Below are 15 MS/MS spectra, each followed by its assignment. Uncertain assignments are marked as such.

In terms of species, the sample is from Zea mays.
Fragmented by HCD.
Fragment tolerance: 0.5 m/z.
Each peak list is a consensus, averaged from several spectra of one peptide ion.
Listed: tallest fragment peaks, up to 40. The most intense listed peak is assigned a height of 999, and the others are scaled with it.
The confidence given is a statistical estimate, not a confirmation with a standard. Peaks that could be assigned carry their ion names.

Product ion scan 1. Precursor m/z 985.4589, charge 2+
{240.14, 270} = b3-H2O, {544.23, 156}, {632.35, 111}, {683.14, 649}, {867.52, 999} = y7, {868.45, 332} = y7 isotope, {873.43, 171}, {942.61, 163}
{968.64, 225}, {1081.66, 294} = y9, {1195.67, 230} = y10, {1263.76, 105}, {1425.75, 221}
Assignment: VSAC(cam)QDNNTLYLGNIC(cam)K (prob. 60%) / other (prob. 40%)

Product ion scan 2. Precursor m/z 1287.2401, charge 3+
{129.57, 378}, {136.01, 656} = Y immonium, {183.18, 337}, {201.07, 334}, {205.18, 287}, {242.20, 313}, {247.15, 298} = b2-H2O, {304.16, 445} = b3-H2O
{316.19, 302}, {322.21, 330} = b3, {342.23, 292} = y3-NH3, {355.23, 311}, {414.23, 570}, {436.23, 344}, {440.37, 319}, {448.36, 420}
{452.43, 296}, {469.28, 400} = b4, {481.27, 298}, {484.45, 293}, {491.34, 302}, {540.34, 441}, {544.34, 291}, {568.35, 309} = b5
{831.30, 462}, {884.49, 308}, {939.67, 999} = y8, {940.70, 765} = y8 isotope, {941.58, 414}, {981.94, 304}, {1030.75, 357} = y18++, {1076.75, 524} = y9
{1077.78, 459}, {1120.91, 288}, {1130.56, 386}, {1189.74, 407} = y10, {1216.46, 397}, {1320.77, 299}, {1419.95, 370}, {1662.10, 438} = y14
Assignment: YTGM(ox)VEDC(cam)C(cam)C(cam)DYETVDAIN(deam)EEVLHPILQELVK (prob. 80%) / YTGM(ox)VEDC(cam)C(cam)C(cam)DYETVDAINEEVLHPILQ(deam)ELVK (prob. 10%)
Localization is not certain.

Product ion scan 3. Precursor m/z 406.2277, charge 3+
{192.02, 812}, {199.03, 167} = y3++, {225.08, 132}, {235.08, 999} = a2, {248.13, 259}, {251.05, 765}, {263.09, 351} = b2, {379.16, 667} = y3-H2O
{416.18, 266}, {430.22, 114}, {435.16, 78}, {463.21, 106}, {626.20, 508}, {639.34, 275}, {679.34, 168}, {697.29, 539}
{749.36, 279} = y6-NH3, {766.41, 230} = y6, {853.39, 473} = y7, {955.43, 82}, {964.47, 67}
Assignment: VYTSQLQHLK (prob. 90%)
Mods: none; Share of listed intensity explained: 43%; Order not fixed by the main ion series: V1-Y2, Q5-Q7, H8-K10

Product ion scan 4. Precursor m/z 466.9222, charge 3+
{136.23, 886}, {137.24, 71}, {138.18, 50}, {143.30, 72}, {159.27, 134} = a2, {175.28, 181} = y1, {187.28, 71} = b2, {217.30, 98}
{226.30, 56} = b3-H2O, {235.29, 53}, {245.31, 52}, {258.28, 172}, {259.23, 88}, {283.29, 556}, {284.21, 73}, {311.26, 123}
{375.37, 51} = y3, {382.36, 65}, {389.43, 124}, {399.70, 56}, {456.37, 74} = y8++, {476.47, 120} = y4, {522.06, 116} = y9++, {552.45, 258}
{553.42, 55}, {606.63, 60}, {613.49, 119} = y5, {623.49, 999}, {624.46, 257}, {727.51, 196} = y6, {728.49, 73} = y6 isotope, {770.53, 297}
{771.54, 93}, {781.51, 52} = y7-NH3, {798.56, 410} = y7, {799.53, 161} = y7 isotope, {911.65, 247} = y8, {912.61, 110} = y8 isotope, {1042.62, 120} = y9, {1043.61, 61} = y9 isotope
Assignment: VSGLMLANHTSIR (prob. 99%)
Mods: none; Share of listed intensity explained: 34%; Order not fixed by the main ion series: V1-S2, G3-L4, S11-I12

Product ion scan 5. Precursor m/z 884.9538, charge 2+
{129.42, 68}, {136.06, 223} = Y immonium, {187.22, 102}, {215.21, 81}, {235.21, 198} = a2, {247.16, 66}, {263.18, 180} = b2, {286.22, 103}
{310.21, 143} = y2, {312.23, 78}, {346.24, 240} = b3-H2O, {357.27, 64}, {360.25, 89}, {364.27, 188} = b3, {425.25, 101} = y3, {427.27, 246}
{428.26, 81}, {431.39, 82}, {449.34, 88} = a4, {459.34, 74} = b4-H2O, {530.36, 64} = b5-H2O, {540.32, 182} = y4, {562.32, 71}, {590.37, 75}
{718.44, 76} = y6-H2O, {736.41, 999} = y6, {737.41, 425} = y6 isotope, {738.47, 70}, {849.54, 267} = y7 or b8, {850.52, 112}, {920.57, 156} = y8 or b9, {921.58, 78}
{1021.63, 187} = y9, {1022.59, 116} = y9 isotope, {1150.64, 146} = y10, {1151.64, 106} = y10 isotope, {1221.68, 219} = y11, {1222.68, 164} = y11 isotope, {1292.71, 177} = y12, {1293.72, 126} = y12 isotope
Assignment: VYTLAAETALPVDDYK (prob. 99%)
Mods: none; Share of listed intensity explained: 77%; Order not fixed by the main ion series: V1-Y2, T8-L10, P11-V12, Y15-K16

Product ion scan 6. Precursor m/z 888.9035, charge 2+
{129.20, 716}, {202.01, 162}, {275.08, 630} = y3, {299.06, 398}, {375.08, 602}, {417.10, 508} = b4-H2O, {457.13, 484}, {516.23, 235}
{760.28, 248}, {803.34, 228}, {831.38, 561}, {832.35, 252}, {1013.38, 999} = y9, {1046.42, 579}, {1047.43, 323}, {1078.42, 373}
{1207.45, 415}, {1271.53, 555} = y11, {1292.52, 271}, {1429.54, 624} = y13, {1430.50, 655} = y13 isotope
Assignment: YAISAEEFSEEM(ox)VGAK (prob. 90%)
Mods: oxidation on M12; Share of listed intensity explained: 40%; Order not fixed by the main ion series: Y1-I3, S4-A5, F8-V13, G14-K16

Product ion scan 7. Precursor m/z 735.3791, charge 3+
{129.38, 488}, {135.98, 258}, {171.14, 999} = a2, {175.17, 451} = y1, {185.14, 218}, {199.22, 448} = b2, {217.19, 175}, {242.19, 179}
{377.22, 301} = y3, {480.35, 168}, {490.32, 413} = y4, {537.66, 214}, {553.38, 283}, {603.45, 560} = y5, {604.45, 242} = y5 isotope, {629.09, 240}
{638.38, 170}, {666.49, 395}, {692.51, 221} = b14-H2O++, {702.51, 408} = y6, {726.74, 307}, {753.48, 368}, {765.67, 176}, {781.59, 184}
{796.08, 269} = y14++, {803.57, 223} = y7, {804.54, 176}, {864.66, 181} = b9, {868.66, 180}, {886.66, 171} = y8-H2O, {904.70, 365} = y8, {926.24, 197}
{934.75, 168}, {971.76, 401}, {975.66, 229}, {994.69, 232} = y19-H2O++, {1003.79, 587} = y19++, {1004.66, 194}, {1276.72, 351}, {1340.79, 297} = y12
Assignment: VVSGALSHISDSM(ox)TTVLLSDR (prob. 99%)
Mods: oxidation on M13; Share of listed intensity explained: 53%; Order not fixed by the main ion series: S3-S7, H8-I9, S10-M13, S19-D20

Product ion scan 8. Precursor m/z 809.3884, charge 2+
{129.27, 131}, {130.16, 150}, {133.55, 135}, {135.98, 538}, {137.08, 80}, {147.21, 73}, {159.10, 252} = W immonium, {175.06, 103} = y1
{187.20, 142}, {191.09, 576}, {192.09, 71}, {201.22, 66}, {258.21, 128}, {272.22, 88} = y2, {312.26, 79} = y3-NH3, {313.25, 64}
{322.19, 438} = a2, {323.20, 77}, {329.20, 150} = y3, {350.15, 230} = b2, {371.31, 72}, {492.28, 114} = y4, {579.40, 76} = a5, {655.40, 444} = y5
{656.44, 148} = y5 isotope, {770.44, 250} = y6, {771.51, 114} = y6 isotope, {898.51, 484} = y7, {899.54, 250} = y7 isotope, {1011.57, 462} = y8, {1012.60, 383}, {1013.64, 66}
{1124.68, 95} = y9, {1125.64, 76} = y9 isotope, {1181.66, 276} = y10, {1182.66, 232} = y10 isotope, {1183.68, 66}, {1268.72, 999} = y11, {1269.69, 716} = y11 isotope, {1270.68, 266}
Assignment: YWSGLLQDYYGPR (prob. 99%)
Mods: none; Share of listed intensity explained: 66%; Order not fixed by the main ion series: Y1-W2

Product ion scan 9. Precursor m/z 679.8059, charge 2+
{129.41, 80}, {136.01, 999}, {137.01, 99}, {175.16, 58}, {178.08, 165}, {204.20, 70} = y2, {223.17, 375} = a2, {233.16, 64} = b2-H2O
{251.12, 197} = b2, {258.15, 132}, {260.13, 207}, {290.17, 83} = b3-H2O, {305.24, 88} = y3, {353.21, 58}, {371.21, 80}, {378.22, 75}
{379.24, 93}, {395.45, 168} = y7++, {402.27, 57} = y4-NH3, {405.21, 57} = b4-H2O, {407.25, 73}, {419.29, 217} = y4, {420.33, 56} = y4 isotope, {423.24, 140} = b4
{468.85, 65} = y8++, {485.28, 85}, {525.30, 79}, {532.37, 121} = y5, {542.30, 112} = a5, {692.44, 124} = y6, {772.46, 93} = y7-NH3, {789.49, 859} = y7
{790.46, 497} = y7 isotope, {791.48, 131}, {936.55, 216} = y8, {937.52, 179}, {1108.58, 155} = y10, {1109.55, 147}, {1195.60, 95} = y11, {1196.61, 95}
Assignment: YSGDFPC(cam)INTGK (prob. 99%)
Mods: carbamidomethylation on C7; Share of listed intensity explained: 58%; Order not fixed by the main ion series: G3-D4, G11-K12

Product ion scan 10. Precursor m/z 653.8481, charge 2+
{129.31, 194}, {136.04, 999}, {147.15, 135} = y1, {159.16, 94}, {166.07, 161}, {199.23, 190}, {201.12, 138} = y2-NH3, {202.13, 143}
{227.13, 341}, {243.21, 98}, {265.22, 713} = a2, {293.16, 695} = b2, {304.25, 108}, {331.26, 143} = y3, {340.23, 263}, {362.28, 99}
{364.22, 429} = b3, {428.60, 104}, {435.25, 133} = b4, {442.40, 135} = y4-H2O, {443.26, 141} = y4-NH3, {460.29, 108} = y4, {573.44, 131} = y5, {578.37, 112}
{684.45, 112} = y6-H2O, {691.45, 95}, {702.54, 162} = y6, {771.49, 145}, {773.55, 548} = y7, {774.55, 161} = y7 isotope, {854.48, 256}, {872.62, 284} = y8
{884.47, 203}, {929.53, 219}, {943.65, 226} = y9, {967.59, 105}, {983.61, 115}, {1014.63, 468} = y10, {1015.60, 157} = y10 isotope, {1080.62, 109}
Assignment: YEAAVAELELAK (prob. 99%)
Mods: none; Share of listed intensity explained: 55%; Order not fixed by the main ion series: Y1-E2, L10-A11

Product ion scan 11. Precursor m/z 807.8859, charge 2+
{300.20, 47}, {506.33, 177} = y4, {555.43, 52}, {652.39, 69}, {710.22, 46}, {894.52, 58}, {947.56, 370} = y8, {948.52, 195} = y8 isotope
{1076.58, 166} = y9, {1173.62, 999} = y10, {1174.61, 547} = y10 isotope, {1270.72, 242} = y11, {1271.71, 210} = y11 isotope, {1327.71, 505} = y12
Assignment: WTGPPEAQELEETK (prob. 90%)
Mods: none; Share of listed intensity explained: 93%; Order not fixed by the main ion series: W1-T2, A7-L10, E11-K14

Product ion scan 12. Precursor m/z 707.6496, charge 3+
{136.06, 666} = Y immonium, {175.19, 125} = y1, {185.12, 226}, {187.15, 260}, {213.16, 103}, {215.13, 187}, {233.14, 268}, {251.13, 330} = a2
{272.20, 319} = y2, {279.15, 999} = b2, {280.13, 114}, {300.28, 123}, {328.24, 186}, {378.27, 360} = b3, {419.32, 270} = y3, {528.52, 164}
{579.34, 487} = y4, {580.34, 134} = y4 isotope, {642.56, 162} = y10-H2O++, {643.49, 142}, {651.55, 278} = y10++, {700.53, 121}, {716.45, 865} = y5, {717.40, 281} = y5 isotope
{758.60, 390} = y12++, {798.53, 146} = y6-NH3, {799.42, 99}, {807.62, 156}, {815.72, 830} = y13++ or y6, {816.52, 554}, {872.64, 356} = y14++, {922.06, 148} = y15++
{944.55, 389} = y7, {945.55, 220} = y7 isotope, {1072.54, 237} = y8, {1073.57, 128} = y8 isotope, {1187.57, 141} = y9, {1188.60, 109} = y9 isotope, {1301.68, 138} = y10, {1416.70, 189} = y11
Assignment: YDVIDVDNDQEVHC(cam)FPR (prob. 99%)
Mods: carbamidomethylation on C14; Share of listed intensity explained: 76%; Order not fixed by the main ion series: Y1-D2, I4-D5, E11-V12

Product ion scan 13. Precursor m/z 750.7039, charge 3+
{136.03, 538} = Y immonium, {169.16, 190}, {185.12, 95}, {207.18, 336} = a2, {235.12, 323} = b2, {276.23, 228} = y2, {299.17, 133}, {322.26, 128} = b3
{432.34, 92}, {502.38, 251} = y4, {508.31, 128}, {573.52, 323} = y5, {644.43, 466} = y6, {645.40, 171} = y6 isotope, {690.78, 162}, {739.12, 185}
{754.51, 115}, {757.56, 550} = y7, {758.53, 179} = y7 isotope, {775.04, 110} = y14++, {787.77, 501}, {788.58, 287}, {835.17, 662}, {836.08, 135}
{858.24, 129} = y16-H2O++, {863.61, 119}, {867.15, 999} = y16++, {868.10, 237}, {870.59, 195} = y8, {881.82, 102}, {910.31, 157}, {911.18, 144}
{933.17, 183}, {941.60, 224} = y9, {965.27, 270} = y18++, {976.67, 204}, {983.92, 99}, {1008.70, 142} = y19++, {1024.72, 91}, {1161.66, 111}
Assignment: YASPVPSHADHM(ox)AILAAPETR (prob. 99%)
Mods: oxidation on M12; Share of listed intensity explained: 57%; Order not fixed by the main ion series: Y1-A2, P4-V5, P6-S7, H8-M12, P18-E19, T20-R21

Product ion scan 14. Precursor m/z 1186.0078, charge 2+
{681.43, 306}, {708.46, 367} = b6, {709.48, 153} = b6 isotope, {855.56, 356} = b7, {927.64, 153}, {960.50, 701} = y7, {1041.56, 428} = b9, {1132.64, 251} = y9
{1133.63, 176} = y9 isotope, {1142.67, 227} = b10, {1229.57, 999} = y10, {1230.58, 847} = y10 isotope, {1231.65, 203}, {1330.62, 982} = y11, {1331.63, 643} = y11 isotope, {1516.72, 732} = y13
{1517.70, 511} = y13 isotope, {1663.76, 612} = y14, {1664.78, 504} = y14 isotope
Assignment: WSSPLHFADTPGDC(cam)EFDYAR (prob. 90%)
Mods: carbamidomethylation on C14; Share of listed intensity explained: 93%; Order not fixed by the main ion series: W1-H6, A8-D9, G12-D13, C14-R20

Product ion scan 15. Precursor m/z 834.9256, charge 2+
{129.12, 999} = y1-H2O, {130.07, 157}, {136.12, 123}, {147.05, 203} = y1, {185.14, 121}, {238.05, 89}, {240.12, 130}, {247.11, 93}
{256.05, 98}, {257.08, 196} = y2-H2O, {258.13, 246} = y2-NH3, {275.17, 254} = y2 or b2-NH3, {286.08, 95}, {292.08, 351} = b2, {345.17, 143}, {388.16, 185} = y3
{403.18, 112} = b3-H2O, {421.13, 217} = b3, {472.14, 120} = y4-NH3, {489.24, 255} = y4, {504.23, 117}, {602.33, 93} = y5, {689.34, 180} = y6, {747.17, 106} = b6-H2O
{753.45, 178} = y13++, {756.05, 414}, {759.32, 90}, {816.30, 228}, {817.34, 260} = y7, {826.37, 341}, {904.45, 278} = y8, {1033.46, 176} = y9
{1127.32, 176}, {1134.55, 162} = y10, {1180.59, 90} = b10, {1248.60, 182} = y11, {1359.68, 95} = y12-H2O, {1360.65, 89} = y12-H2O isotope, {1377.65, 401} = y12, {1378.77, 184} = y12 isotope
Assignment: YKENTESQSLTLQK (prob. 99%)
Mods: none; Share of listed intensity explained: 70%; Order not fixed by the main ion series: L12-Q13